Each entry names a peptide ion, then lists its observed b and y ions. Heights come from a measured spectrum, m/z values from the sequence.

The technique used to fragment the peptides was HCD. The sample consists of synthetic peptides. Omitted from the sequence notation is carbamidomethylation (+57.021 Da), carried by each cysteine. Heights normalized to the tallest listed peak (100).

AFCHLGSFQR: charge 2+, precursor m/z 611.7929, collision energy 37
* 175.1190  47 "y1"
* 303.1775  7 "y2"
* 379.1435  10 "b3"
* 422.7249  18 "y7^2"
* 502.7402  8 "y8^2"
* 537.2780  7 "y4"
* 594.2994  96 "y5"
* 707.3835  100 "y6"
* 844.4424  43 "y7"
* 1004.4731  23 "y8"

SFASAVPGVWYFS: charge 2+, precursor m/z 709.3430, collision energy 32
* 106.0499  3 "y1"
* 235.1077  64 "b2"
* 253.1183  53 "y2"
* 306.1448  34 "b3"
* 464.2140  39 "b5"
* 563.2824  27 "b6"
* 602.2609  5 "y4"
* 717.3566  8 "b8"
* 816.4250  22 "b9"
* 855.4036  100 "y7"
* 954.4720  6 "y8"
* 1002.5043  17 "b10"
* 1165.5676  8 "b11"

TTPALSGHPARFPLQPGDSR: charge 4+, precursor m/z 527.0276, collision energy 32
* 203.1026  42 "b2"
* 262.1510  83 "y2"
* 266.1297  18 "y5^2"
* 434.1994  6 "y4"
* 435.2274  5 "y8^2"
* 512.2673  6 "y14^3"
* 531.2521  49 "y5"
* 541.2780  10 "y15^3"
* 578.9727  19 "y16^3"
* 602.6517  30 "y17^3"
* 622.3307  6 "y11^2"
* 628.3301  5 "b7"
* 635.0026  96 "y18^3"
* 659.3107  10 "y6"
* 670.8571  100 "y12^2"
* 739.3866  16 "y13^2"
* 767.8973  16 "y14^2"
* 811.4133  48 "y15^2"
* 867.9553  25 "y16^2"
* 869.4476  6 "y8"
* 903.4739  11 "y17^2"
* 1016.5160  4 "y9"

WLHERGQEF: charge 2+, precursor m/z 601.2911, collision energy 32
* 166.0863  23 "y1"
* 451.7094  96 "y7^2"
* 454.2303  13 "b7^2"
* 508.2514  27 "y8^2"
* 518.7516  14 "b8^2"
* 636.3100  15 "y5"
* 765.3526  35 "y6"
* 902.4115  100 "y7"
* 1015.4955  29 "y8"

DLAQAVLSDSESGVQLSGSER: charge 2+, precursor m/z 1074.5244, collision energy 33
* 175.1190  28 "y1"
* 229.1183  42 "b2"
* 300.1554  38 "b3"
* 391.1936  13 "y3"
* 428.2140  33 "b4"
* 448.2150  32 "y4"
* 499.2511  100 "b5"
* 510.2594  13 "y10^2"
* 535.2471  52 "y5"
* 598.3195  48 "b6"
* 648.3311  39 "y6"
* 711.4036  15 "b7"
* 776.3897  54 "y7"
* 875.4581  13 "y8"
* 932.4796  43 "y9"
* 1019.5116  59 "y10"
* 1148.5542  27 "y11"
* 1235.5862  60 "y12"
* 1350.6132  46 "y13"
* 1437.6453  100 "y14"
* 1550.7292  74 "y15"
* 1649.7977  16 "y16"
* 1720.8348  14 "y17"

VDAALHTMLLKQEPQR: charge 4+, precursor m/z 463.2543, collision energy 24
* 215.1026  18 "b2"
* 286.1397  2 "b3"
* 329.1694  1 "y5^2"
* 393.2169  5 "y6^2"
* 400.2303  11 "y3"
* 460.9187  8 "y11^3"
* 498.6134  8 "y12^3"
* 506.3009  2 "y8^2"
* 522.2925  13 "y13^3"
* 529.2729  5 "y4"
* 545.9715  79 "y14^3"
* 571.8212  4 "y9^2"
* 584.3138  100 "y15^3"
* 622.3450  11 "y10^2"
* 657.3315  13 "y5"
* 690.8745  13 "y11^2"
* 747.4165  10 "y12^2"
* 782.9351  4 "y13^2"
* 785.4265  2 "y6"

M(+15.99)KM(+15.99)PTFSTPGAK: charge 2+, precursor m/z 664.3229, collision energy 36
* 147.1128  18 "y1"
* 218.1499  7 "y2"
* 275.1714  7 "y3"
* 276.1376  50 "b2"
* 372.2242  100 "y4"
* 423.1730  13 "b3"
* 453.2400  4 "y9^2"
* 473.2718  10 "y5"
* 526.7577  2 "y10^2"
* 560.3038  12 "y6"
* 707.3723  10 "y7"
* 808.4199  9 "y8"
* 905.4727  79 "y9"
* 1052.5081  8 "y10"

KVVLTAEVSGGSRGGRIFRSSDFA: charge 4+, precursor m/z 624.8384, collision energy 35
* 228.1707  12 "b2"
* 237.1234  13 "y2"
* 327.2391  8 "b3"
* 552.9449  5 "y16^3"
* 585.9677  16 "y17^3"
* 606.8096  4 "y11^2"
* 628.9819  8 "y18^3"
* 652.6609  26 "y19^3"
* 686.3435  77 "y20^3"
* 724.0381  81 "y21^3"
* 757.0610  100 "y22^3"
* 785.3976  6 "y15^2"
* 790.0838  31 "y23^3"
* 828.9137  13 "y16^2"
* 878.4479  11 "y17^2"
* 942.9692  8 "y18^2"
* 978.4877  14 "y19^2"
* 1029.0116  21 "y20^2"

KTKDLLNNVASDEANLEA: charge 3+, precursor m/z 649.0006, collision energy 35
* 219.0975  55 "y2"
* 230.1499  18 "b2"
* 332.1816  16 "y3"
* 358.2449  11 "b3"
* 407.2451  6 "b7^2"
* 464.2665  28 "b8^2"
* 473.2718  16 "b4"
* 513.8007  25 "b9^2"
* 549.3193  25 "b10^2"
* 586.3559  20 "b5"
* 592.8353  14 "b11^2"
* 650.3488  100 "b12^2"
* 699.4399  29 "b6"
* 714.8701  63 "b13^2"
* 750.3887  46 "b14^2"
* 807.4101  52 "b15^2"
* 813.4828  14 "b7"
* 863.9521  6 "b16^2"
* 927.5258  18 "b8"
* 1026.5942  22 "b9"
* 1097.6313  16 "b10"

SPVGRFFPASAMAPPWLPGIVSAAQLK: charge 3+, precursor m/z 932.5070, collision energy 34
* 147.1128  10 "y1"
* 185.0921  5 "b2"
* 260.1969  11 "y2"
* 388.2554  6 "y3"
* 396.2136  2 "b7^2"
* 444.7400  3 "b8^2"
* 459.2926  11 "y4"
* 480.2585  8 "b9^2"
* 492.2979  10 "y10^2"
* 497.2831  4 "b5"
* 523.7745  13 "b10^2"
* 530.3297  6 "y5"
* 548.8398  2 "y11^2"
* 559.2931  17 "b11^2"
* 617.3617  18 "y6"
* 624.8134  2 "b12^2"
* 644.3515  2 "b6"
* 660.3319  5 "b13^2"
* 690.4059  5 "y13^2"
* 708.8583  2 "b14^2"
* 716.4301  12 "y7"
* 738.9323  100 "y14^2"
* 791.4199  18 "b7"
* 829.5142  2 "y8"
* 886.5356  6 "y9"
* 906.9664  3 "b17^2"
* 959.5098  5 "b9"
* 983.5884  94 "y10"
* 1046.5417  5 "b10"
* 1096.6725  11 "y11"
* 1117.5789  21 "b11"
* 1248.6194  17 "b12"
* 1282.7518  5 "y12"
* 1319.6565  66 "b13"
* 1379.8046  14 "y13"
* 1476.8573  21 "y14"
* 1547.8944  2 "y15"